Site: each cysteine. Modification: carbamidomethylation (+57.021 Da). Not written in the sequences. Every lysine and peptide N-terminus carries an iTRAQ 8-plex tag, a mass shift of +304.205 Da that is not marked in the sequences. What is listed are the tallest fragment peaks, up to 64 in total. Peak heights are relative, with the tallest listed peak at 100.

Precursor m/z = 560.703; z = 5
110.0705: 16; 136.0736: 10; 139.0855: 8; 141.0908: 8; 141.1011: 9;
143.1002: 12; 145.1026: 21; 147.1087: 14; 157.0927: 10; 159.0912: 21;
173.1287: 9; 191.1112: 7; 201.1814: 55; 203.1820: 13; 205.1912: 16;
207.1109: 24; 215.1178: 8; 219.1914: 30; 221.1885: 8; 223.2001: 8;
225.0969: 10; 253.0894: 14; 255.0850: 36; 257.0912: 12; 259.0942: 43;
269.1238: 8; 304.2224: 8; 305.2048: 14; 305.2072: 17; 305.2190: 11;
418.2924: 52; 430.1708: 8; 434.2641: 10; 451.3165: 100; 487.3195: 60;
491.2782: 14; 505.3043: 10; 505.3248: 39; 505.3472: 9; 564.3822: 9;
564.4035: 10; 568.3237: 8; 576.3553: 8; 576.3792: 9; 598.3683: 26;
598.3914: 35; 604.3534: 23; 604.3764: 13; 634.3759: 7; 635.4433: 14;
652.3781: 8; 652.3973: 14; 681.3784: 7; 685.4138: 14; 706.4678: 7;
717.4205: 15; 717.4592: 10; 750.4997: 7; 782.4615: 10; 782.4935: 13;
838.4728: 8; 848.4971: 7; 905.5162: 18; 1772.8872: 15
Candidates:
1) LSFAN[Deamidated]GAWVDHSLSLNPSFK | 95%
Calculated mass: 2798.4853 Da | Source protein: Serpin domain-containing protein (Ahy_A01g004462, A0A445EW59) | Location: 112-131 | Species: Arachis hypogaea | Residues whose order the peaks leave open: A4-N5, G6-D10, H11-S14, L15-N16
Explained peaks: 110.0705 [immonium H], 159.0912 [immonium W], 418.2924 [b(1)], 430.1708 [internal N[Deamidated]GAW], 451.3165 [y(1)], 487.3195 [b(2)-18], 505.3043 [y(6)^2], 505.3248 [b(2)], 598.3914 [y(2)], 634.3759 [b(3)-18], 652.3973 [b(3)], 685.4138 [y(3)], 717.4205 [y(10)^2], 782.4615 [y(4)], 838.4728 [b(5)], 1772.8872 [b(14)-18]

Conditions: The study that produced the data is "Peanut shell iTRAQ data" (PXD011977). Material from Arachis hypogaea was analysed. Conditions of this sample: run type: fraction series; material: shell; extract: high-pH reversed-phase peptide fraction; itraq channels: mixed treatment conditions. The peptides come from proteins digested with trypsin. MS used: TripleTOF 5600.